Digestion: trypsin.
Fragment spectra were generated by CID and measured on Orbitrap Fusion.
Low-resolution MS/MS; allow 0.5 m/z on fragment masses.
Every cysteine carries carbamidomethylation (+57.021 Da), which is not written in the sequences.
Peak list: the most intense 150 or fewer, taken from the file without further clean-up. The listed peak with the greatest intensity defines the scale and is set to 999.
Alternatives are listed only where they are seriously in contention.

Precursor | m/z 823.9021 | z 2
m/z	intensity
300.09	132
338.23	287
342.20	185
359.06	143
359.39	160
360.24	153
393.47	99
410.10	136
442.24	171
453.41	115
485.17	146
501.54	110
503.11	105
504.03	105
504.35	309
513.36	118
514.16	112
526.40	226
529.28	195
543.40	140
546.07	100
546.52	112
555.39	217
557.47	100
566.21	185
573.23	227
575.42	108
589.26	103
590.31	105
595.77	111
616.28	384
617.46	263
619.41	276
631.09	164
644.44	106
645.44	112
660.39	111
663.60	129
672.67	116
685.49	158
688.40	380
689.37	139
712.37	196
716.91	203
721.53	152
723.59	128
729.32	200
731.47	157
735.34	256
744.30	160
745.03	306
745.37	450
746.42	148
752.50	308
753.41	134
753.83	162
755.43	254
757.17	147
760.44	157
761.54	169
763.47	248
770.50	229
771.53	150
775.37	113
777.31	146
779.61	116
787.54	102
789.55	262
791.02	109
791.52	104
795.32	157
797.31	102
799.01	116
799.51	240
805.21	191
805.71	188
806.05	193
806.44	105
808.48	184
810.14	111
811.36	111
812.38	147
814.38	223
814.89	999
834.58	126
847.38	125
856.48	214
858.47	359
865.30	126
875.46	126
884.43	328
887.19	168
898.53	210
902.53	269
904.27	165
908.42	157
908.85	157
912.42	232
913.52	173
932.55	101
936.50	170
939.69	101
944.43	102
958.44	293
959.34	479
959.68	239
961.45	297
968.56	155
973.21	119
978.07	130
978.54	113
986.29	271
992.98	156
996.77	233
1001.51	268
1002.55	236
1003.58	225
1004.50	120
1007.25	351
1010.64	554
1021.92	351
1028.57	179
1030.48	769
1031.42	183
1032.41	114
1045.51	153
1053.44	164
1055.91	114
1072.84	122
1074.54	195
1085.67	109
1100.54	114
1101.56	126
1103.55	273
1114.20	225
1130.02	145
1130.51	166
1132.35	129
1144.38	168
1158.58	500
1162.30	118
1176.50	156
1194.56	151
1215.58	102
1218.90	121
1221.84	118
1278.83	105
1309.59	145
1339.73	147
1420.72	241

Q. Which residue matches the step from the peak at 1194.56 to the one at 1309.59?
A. The gap equals 115.03 and corresponds to aspartate (D), which has a residue mass of 115.03.

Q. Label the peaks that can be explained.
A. 338.23 -> y2 +YR; 616.28 -> y4 +YD; 745.37 -> y5 +E; 858.47 -> y6 +L; 959.34 -> y7 +T; 1030.48 -> y8 +A; 1101.56 -> y9 +A; 1158.58 -> y10 +G; 1420.72 -> y12 +DF; 342.20 -> b3 +LID; 688.40 -> b7; 902.53 -> b9 +TL; 1194.56 -> b11 +EY; 1309.59 -> b12 +D; 884.43 -> b9-H2O; 814.89 -> precursor-H2O++; 689.37 -> b7 isotope; 746.42 -> y5 isotope; 1031.42 -> y8 isotope

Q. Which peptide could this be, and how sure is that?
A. LIDFGAATLEYDYR
Chance of being right: 99%

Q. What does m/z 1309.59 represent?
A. m/z: 1309.59 | Ion: b12 | Description: the first 12 residues (LIDFGAATLEYD), charge 1+

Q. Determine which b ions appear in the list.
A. b3, b7, b9, b11 and b12.